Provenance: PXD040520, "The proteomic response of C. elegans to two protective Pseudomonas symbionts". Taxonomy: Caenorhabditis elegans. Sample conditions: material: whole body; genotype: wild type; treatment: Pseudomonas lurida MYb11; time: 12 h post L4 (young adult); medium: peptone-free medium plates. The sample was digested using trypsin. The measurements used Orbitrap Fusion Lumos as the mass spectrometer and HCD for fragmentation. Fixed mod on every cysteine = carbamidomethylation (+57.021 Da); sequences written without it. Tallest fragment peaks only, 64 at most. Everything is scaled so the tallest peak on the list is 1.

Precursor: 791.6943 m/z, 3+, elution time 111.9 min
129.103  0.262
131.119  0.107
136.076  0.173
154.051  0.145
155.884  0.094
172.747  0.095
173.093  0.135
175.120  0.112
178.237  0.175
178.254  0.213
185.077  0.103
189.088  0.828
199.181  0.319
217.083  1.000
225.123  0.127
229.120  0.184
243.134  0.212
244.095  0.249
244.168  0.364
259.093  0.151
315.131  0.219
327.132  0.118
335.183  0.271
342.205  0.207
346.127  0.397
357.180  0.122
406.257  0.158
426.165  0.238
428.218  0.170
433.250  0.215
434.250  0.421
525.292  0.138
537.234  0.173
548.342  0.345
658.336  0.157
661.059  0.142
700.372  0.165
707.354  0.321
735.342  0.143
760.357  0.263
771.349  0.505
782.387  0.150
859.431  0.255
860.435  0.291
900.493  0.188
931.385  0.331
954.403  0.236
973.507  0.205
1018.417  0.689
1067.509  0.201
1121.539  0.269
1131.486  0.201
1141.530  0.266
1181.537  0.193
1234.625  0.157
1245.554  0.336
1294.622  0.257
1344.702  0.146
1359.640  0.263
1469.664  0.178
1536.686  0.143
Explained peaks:
129.103 → y1-H2O
189.088 → a2
217.083 → b2
244.095 → int GAD
315.131 → int AGAD
342.205 → int DIL
346.127 → b3
357.180 → int ELN
537.234 → y5
707.354 → y7-CH4SO
735.342 → y13-H2O²⁺
771.349 → y7
931.385 → y8
1018.417 → y9
1131.486 → y10
1181.537 → y11-CH4SO
1245.554 → y11
1294.622 → y12-CH4SO
1469.664 → y13-H2O
Candidates, best first:
#1 SEEAGADILELNLSCPHGM(+15.99)GEK, probable
Modified residues: oxidation on M19 | Bonds covered: 8 of 21 | Stretches of unproven order: S1-E2, A4-L11, P16-H17, G18-K22